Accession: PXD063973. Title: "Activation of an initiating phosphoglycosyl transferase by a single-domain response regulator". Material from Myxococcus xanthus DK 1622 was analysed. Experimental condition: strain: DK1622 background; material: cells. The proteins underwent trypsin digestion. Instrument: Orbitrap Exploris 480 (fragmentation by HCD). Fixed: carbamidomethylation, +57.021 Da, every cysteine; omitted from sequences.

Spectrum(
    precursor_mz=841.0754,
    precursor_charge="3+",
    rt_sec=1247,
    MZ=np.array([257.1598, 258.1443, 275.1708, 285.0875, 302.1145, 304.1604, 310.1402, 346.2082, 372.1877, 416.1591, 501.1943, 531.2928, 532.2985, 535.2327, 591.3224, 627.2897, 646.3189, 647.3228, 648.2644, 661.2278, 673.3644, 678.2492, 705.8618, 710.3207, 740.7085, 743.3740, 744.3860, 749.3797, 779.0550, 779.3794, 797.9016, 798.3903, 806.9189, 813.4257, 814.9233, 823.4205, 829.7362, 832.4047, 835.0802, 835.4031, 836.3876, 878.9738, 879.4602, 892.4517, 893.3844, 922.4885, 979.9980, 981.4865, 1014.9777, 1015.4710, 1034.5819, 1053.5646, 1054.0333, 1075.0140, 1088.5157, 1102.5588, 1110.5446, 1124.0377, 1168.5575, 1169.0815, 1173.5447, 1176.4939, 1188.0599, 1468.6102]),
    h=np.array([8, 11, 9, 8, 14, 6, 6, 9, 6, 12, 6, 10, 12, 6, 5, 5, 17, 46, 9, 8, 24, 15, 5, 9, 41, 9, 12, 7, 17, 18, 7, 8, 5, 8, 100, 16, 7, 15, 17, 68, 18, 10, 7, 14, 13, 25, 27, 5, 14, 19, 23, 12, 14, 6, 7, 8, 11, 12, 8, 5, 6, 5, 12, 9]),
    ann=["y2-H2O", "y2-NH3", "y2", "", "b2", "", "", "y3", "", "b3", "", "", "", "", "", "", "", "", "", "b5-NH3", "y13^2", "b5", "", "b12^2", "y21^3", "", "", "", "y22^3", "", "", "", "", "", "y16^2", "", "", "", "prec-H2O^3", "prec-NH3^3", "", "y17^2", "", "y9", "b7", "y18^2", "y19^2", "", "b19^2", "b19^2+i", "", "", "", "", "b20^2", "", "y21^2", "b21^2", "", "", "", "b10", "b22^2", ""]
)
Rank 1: WDNFDSKPGESRPIPGSSAFAQK [99%]
Calculated mass: 2520.2034 Da
Cleavages seen: 14 of 22
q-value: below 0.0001
Source protein: Twitching mobility protein (pilT, Q1DAU3)
Taxon: Myxococcus xanthus
Order taken from the database: P8-E10, S11-R12, P13-I14, P15-A19